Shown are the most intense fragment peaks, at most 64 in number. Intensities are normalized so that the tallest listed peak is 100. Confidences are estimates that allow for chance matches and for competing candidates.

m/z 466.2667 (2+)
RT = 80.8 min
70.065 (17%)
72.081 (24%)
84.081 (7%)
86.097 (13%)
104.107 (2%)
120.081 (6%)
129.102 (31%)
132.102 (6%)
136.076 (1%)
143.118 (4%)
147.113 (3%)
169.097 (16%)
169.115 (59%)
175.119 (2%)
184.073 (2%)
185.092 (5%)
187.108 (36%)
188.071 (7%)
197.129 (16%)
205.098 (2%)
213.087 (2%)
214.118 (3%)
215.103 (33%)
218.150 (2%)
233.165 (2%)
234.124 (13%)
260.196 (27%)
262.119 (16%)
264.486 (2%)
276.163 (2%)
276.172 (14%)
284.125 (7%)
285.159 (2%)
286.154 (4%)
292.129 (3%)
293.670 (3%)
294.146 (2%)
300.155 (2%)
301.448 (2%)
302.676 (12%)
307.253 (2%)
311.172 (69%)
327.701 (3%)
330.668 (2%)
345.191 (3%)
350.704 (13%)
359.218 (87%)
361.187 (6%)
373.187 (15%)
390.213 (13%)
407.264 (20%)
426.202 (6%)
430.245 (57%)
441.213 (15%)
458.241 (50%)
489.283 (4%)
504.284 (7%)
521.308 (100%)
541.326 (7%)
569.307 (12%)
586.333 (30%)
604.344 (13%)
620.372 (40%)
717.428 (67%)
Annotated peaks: 70.07 [immonium P]; 72.08 [immonium V]; 84.08 [immonium K-NH3]; 86.10 [immonium L/I]; 120.08 [immonium F]; 132.10 [y1]; 185.09 [internal DP-CO]; 187.11 [a2]; 197.13 [internal PV]; 213.09 [internal DP]; 214.12 [internal VN]; 215.10 [b2]; 234.12 [internal NF-CO]; 260.20 [y2]; 262.12 [internal NF]; 276.17 [internal FK]; 294.15 [b3-H2O]; 311.17 [internal PVN]; 350.70 [y6-NH3(2+)]; 359.22 [y6(2+)]; 361.19 [internal VNF]; 390.21 [internal NFK]; 407.26 [y3]; 458.24 [internal PVNF]; 489.28 [internal VNFK]; 504.28 [y4-NH3]; 521.31 [y4]; 586.33 [internal PVNFK]; 620.37 [y5]; 717.43 [y6]
Candidates, best first:
1. VDPVNFKL (99%)
Modified residues: none
Precursor mass error: +1.5 ppm
Explained intensity: 71%
Measured neutral mass: 930.519 Da
Termini: one end was not made by the enzyme

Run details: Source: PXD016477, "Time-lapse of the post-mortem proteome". The sample was prepared from Mus musculus. Sample conditions: strain: CBB6F1; material: mandible (dentary); genotype: wild type; treatment: post-mortem at 21 °C; time: 24 h post-mortem. The proteins underwent trypsin digestion. Measured on Q Exactive.